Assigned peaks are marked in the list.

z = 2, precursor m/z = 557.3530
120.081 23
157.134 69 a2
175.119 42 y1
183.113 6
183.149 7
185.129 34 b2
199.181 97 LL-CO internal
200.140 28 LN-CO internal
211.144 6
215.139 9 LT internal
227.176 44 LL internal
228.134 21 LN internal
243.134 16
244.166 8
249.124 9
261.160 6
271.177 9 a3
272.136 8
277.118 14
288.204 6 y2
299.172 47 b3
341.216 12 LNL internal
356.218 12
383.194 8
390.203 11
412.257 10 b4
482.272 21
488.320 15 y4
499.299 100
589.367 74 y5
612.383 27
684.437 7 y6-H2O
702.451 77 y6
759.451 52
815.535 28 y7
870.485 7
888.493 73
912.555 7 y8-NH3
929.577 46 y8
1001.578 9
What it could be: {"ALNLLTTVLR": "99%"}
Mods: none; Molecular formula: C50H92N14O14; Error: -0.3 ppm; Intensity explained: 62%; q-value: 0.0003; Order not fixed by the main ion series: A1-L2, T7-V8

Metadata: The study's record names Spodoptera frugiperda and Trichoplusia ni. Protease: trypsin. Peaks come from MaxQuant's processed lists, in which most multiply charged fragments are given as 1+.